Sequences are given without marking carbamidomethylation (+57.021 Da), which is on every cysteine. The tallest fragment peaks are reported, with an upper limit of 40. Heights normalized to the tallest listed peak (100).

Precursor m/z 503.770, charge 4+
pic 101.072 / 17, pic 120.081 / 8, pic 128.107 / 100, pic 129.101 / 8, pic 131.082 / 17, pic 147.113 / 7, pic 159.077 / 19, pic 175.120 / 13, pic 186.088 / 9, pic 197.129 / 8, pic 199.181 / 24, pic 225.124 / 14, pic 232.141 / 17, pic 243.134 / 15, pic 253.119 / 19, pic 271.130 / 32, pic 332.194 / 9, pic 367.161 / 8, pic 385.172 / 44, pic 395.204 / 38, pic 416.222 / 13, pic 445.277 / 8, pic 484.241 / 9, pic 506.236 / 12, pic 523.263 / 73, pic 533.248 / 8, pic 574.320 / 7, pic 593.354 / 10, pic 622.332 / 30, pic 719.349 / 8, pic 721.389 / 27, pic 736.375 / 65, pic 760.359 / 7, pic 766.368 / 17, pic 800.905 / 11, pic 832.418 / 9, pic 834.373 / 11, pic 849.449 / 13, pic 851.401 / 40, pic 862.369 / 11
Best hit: LIGQSDM[Oxidation]SHIHIAPHALR
Reliability: 60%
Competing matches: anything else (prob. 40%)
Neutral mass: 2011.051 Da
Ions assigned:
- 101.072: immonium Q
- 175.120: y1
- 199.181: a2
- 574.320: y10-NH3^2+
- 593.354: y5
- 800.905: y14^2+

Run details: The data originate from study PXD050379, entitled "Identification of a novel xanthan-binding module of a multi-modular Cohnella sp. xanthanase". Sample source (organism): Cohnella sp. Recorded for this sample: strain: 56 VKM B-36720; genome: JAZDQE000000000; material: culture supernatant (secretome); extract: in-gel tryptic digest. Digestion of the proteins employed trypsin. Acquisition: HCD on Q Exactive HF.